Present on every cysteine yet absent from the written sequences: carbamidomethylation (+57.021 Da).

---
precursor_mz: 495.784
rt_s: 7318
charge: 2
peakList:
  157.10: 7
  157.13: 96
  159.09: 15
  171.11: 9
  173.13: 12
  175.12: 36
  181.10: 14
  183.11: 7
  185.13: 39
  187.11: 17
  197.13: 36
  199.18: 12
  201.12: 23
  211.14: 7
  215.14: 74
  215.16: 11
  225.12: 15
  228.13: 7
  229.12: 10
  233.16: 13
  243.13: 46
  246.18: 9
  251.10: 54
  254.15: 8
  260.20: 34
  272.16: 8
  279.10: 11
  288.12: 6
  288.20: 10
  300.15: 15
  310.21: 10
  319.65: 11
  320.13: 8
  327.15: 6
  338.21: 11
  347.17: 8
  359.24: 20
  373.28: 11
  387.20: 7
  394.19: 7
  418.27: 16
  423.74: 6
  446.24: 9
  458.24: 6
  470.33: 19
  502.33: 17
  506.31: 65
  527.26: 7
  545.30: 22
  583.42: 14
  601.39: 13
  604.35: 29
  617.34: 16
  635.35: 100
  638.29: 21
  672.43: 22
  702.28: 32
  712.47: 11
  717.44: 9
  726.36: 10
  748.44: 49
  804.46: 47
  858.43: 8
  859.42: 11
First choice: ELIEFALR
Confidence: 99%
Modifications: none | Calculated monoisotopic mass: 989.5546 Da | Bond coverage: 6 of 7 | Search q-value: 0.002 | Protein: Ferrous iron transport protein B (feoB, O67296) | Species: Aquifex aeolicus | Cleavage: one end was not made by the enzyme
Labelled peaks:
mz,ion
635.35,y5
215.14,a2
506.31,y4
748.44,y6
243.13,b2
175.12,y1
359.24,y3
617.34,y5-18
225.12,b2-18
338.21,b3-18
288.20,y2

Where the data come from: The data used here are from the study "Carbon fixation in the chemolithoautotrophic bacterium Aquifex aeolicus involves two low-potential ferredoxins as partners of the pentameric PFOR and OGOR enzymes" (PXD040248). This one is from Aquifex aeolicus. Recorded for this sample: strain: VF5; material: cells; medium: SME mineral medium with thiosulfate under H2/CO2; time: late exponential phase; extract: total protein extract (5% SDS), S-Trap digestion. The protein sample was treated with trypsin for digestion. Precursors were fragmented using HCD; instrument: Q Exactive.